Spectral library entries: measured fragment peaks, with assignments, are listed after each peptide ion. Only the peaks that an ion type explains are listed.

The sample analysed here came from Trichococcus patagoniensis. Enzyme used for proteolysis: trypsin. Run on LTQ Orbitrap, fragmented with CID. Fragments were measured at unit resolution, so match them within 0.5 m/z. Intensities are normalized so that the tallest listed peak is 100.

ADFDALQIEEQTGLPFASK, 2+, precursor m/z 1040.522
420.75 6 a4
549.25 45 y5
661.99 14 y6
719.22 19 y7
820.39 11 y8
873.79 17 y16^2
1003.39 7 b9
1031.20 21 precursor-H2O^2
1077.11 7 y10
1206.52 16 y11
1319.50 12 y12
1320.47 9 y12 isotope
1361.33 28 b12
1447.31 7 y13
1513.62 35 b14-H2O
1514.57 13 b14-H2O isotope
1531.38 100 b14
1532.44 21 b14 isotope
1543.46 40 y14-NH3
1775.36 29 b16
1846.48 7 b17
Assignment confidence: confident

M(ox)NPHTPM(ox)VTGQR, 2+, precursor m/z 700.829
570.28 52 y10^2
597.04 23 b5
598.12 3 b5 isotope
691.69 100 precursor-H2O^2
804.32 76 y7
841.18 5 b7
905.22 28 y8
906.34 6 y8 isotope
940.23 6 b8
1139.35 22 y10
Assignment confidence: confident